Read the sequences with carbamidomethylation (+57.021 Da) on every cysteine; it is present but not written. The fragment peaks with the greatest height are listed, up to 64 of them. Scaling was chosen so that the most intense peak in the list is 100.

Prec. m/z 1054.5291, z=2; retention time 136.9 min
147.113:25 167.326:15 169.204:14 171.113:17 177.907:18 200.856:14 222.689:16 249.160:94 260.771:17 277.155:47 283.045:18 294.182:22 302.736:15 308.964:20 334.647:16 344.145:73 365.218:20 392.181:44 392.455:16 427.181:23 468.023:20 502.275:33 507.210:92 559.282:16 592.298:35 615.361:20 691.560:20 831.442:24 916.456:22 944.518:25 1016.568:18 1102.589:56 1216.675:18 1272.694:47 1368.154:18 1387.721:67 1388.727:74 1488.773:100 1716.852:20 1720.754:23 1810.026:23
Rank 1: YIDDLTN[Deamidated]GLSALSELHAFK
Posterior probability: 99%
Mods: deamidation on N7
Calculated monoisotopic mass: 2107.0474 Da
Matched intensity: 68%
Precursor neutral mass: 2107.044 Da
Labelled peaks: y1 147.11, internal GL 171.11, a2 249.16, b2 277.16, y2 294.18, internal IDD 344.15, y3 365.22, b3 392.18, y4 502.28, b4 507.21, y5 615.36, y7 831.44, y17²⁺ 916.46, y8 944.52, y10 1102.59, y12 1272.69, y13 1387.72, y13 isotope 1388.73, y14 1488.77

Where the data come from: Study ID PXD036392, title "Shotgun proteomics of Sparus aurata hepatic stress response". Sample origin: Sparus aurata. Conditions of this sample: material: liver; trial: overcrowding; time: 54 days. Peptides were produced with trypsin as the protease. The peptides were measured on Q Exactive.